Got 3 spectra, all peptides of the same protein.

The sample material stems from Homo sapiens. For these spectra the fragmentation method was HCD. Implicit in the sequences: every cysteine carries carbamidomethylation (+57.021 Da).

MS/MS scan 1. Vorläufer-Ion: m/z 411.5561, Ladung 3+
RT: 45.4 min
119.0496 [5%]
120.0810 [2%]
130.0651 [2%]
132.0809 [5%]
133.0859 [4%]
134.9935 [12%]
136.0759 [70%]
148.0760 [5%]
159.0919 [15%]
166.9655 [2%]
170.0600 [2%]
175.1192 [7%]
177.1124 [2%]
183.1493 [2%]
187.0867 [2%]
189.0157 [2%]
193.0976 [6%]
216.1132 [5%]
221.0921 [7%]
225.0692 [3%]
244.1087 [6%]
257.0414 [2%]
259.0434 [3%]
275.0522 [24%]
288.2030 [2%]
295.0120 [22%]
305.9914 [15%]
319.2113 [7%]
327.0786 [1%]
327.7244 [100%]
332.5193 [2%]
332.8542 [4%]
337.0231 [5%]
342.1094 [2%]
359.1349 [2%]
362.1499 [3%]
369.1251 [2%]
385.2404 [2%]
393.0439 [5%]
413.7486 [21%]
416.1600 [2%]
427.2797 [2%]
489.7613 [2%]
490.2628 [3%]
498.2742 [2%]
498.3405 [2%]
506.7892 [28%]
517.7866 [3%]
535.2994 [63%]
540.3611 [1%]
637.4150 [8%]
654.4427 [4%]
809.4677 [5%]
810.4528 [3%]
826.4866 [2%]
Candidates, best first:
* YGWGDPIRLR	0.99
Assigned peaks:
* 175.1192 = y(1)
* 288.2030 = y(2)
* 654.4427 = y(5)
* 327.7244 = y(5)(2+)
* 385.2404 = y(6)(2+)
* 826.4866 = y(7)
* 413.7486 = y(7)(2+)
* 506.7892 = y(8)(2+)
* 535.2994 = y(9)(2+)
* 221.0921 = b(2)
* 427.2797 = y(3)-NH3
* 540.3611 = y(4)-NH3
* 637.4150 = y(5)-NH3
* 319.2113 = y(5)-NH3(2+)
* 809.4677 = y(7)-NH3
* 498.2742 = y(8)-NH3(2+)
* 193.0976 = a(2)
* 216.1132 = GW-CO internal
* 244.1087 = GW internal
* 359.1349 = WGD internal
* 416.1600 = GWGD internal
* 136.0759 = imm(Y)
* 159.0919 = imm(W)

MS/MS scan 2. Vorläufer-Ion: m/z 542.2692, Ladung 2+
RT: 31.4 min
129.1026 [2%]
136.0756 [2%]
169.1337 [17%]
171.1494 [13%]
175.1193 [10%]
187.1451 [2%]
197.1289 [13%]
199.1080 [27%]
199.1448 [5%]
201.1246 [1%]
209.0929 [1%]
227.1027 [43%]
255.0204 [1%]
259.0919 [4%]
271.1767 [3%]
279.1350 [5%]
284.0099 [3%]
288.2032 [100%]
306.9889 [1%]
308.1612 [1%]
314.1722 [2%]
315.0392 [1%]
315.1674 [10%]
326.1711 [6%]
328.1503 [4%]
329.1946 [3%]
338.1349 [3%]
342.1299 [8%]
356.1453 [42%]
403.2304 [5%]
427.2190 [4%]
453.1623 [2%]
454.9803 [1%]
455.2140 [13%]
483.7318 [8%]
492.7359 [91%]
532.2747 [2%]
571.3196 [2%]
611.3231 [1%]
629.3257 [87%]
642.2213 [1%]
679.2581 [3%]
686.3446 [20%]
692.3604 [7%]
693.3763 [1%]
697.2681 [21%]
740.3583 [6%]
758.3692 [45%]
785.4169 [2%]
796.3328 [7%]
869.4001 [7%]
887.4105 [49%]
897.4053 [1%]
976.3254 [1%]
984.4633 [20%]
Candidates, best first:
* VPEEPEDLR	0.99
Assigned peaks:
* 175.1193 = y(1)
* 288.2032 = y(2)
* 403.2304 = y(3)
* 532.2747 = y(4)
* 629.3257 = y(5)
* 315.1674 = y(5)(2+)
* 758.3692 = y(6)
* 887.4105 = y(7)
* 984.4633 = y(8)
* 492.7359 = y(8)(2+)
* 197.1289 = b(2)
* 326.1711 = b(3)
* 455.2140 = b(4)
* 796.3328 = b(7)
* 271.1767 = y(2)-NH3
* 740.3583 = y(6)-H2O
* 869.4001 = y(7)-H2O
* 483.7318 = y(8)-H2O(2+)
* 308.1612 = b(3)-H2O
* 169.1337 = a(2)
* 427.2190 = a(4)
* 199.1080 = PE-CO internal
* 209.0929 = PE-H2O internal
* 227.1027 = PE internal
* 259.0919 = EE internal
* 338.1349 = PEE-H2O internal
* 342.1299 = PED internal
* 356.1453 = PEE internal
* 697.2681 = PEEPED internal

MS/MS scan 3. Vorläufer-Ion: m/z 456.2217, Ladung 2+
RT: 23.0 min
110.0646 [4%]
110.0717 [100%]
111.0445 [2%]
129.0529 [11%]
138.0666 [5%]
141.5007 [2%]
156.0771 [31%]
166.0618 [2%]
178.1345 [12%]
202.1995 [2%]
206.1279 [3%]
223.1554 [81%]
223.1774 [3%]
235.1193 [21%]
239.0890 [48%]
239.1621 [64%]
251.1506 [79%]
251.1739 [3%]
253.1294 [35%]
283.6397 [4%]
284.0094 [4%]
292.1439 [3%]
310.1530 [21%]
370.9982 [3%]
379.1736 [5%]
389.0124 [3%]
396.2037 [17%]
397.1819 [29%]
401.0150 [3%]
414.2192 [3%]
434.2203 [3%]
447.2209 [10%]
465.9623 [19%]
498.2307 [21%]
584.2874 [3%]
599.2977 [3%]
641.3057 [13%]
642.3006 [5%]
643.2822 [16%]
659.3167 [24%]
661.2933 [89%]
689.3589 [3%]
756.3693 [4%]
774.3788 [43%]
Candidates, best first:
* HLYTSGPH	0.99
Assigned peaks:
* 156.0771 = y(1)
* 253.1294 = y(2)
* 310.1530 = y(3)
* 397.1819 = y(4)
* 498.2307 = y(5)
* 661.2933 = y(6)
* 774.3788 = y(7)
* 251.1506 = b(2)
* 414.2192 = b(3)
* 659.3167 = b(6)
* 756.3693 = b(7)
* 138.0666 = y(1)-H2O
* 235.1193 = y(2)-H2O
* 379.1736 = y(4)-H2O
* 643.2822 = y(6)-H2O
* 396.2037 = b(3)-H2O
* 584.2874 = b(5)-H2O
* 641.3057 = b(6)-H2O
* 223.1554 = a(2)
* 447.2209 = parent-H2O(2+)
* 110.0717 = imm(H)

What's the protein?
Fibroblast growth factor 19 (FGF19, O95750).

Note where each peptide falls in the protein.
YGWGDPIRLR (36-45), HLYTSGPH (46-53), VPEEPEDLR (172-180).

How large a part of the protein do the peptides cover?
12% (27 of 216 residues).